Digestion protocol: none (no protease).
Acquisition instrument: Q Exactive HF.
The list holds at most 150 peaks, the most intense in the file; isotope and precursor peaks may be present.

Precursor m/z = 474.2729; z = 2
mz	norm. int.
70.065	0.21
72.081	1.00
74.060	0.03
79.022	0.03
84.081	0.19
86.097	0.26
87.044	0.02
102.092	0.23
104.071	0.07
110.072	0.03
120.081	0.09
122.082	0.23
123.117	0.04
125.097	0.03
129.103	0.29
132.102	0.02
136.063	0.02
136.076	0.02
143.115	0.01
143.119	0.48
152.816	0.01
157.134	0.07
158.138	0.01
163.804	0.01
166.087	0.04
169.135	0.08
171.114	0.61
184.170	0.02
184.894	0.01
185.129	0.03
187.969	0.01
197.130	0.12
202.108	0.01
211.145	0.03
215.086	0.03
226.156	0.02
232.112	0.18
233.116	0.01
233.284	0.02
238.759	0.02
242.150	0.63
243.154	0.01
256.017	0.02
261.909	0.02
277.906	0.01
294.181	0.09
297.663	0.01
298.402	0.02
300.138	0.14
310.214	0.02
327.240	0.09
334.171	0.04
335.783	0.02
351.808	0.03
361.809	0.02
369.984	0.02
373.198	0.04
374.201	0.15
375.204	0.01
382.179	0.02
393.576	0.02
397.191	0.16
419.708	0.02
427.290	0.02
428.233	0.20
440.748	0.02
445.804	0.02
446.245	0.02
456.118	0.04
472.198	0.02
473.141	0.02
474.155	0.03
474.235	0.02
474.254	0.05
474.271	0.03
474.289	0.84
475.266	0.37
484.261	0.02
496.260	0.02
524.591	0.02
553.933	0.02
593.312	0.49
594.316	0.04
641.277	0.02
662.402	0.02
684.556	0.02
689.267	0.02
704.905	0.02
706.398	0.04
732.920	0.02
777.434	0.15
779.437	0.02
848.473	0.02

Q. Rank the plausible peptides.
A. VAALPVCKF
Match probability: 99%

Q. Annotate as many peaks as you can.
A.
* 72.08 = immonium V
* 242.15 = b3
* 171.11 = b2
* 593.31 = y5
* 143.12 = a2
* 86.10 = immonium L/I
* 70.07 = immonium P
* 428.23 = internal PVCK
* 84.08 = immonium K-NH3
* 232.11 = internal CK
* 397.19 = y3
* 777.43 = y7
* 300.14 = internal PVC
* 197.13 = internal PV
* 120.08 = immonium F
* 294.18 = y2
* 169.14 = internal PV-CO
* 157.13 = internal AL-CO
* 594.32 = y5 M+1
* 166.09 = y1
* 706.40 = y6
* 211.15 = internal LP
* 185.13 = internal AL
* 474.27 = p 2+
* 848.47 = y8
* 496.26 = y4
* 310.21 = internal LPV
* 243.15 = b3 M+1
* 158.14 = internal AL-CO M+1
* 233.12 = internal CK M+1

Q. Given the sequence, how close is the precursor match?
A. The theoretical m/z is 474.2728, which gives an error of +0.3 ppm.

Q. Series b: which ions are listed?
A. b2 and b3.

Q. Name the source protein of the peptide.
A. Trafficking protein particle complex subunit 6A (TRAPPC6A, O75865, Homo sapiens), residues 144 to 152.

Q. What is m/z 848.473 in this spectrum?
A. The peak at m/z 848.473 is assigned to y8, which represents the last 8 residues (AALPVCKF), charge 1+.